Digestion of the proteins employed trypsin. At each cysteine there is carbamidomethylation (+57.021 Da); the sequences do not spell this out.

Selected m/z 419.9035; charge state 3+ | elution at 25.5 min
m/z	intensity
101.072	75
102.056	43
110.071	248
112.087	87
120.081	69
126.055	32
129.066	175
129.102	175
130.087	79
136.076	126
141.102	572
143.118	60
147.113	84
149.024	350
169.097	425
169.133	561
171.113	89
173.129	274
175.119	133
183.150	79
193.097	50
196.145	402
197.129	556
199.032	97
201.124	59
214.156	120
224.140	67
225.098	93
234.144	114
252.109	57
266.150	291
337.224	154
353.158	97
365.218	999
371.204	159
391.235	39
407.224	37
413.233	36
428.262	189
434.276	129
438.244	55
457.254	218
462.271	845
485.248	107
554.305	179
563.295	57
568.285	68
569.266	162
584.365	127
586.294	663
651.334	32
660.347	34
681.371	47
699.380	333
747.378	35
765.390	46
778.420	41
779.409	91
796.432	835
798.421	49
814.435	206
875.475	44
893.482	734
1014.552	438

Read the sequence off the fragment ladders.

Neutral precursor mass: 1256.689 Da, from m/z 419.9035 at charge 3+.

From a start of water plus a proton (19.018), the y ions read from the C-terminal end:
y1 147.113: +128.095 = K
y2 234.144: +87.031 = S
y3 371.204: +137.060 = H
y4 485.248: +114.044 = N
y5 586.294: +101.046 = T
y6 699.380: +113.086 = L/I
y7 796.432: +97.052 = P
y8 893.482: +97.050 = P
From the last y ion to the whole peptide (MH+): 364.21 = a gap of unknown composition

We read the b series from the N-terminus, starting from a proton (1.007):
b2 169.097: +168.090 = perhaps A + P (order unknown)
b3 266.150: +97.053 = P
b4 365.218: +99.068 = V
b5 462.271: +97.053 = P

These singly charged ions give only part of the sequence: <168.090>PVPPLTNHSK. Any L could be I.

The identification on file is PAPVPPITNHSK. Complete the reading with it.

The gap of 168.090 is PA, calculated 168.090.
Total: 1256.688 Da calculated, 1256.689 Da from the precursor.

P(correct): 99%
Interpreted peaks: 110.071 [immonium H], 129.102 [y1-H2O], 130.087 [y1-NH3], 141.102 [a2], 147.113 [y1], 169.097 [b2], 169.133 [int PV-CO], 197.129 [int PV], 225.098 [int HS], 234.144 [y2], 252.109 [int NH], 266.150 [b3], 337.224 [a4], 353.158 [int TNH], 365.218 [b4], 371.204 [y3], 391.235 [int PVPP], 434.276 [a5], 438.244 [y8-H2O^2], 462.271 [b5], 485.248 [y4], 563.295 [int PITNH], 568.285 [y5-H2O], 569.266 [y5-NH3], 586.294 [y5], 660.347 [int PPITNH], 681.371 [y6-H2O], 699.380 [y6], 778.420 [y7-H2O], 779.409 [y7-NH3], 796.432 [y7], 875.475 [y8-H2O], 893.482 [y8]